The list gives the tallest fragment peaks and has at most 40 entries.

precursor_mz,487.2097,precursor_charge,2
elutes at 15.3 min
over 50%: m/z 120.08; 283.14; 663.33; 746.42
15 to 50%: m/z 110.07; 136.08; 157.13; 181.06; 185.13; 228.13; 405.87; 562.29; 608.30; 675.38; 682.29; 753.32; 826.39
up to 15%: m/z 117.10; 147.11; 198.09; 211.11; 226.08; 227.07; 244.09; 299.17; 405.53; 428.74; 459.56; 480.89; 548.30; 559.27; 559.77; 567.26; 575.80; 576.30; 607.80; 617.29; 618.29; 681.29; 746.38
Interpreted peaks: -
ID: none found

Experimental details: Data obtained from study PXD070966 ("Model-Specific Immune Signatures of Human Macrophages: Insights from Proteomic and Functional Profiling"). The sample was sourced from Homo sapiens. Experimental condition: material: PBMC-derived macrophages; treatment: IFN-gamma; dose: 10 ng/mL; time: 48 h; medium: RPMI-1640 with 5% human serum and M-CSF. Digestion: trypsin. Fragmentation was carried out by HCD, with Orbitrap Exploris 480 as the instrument.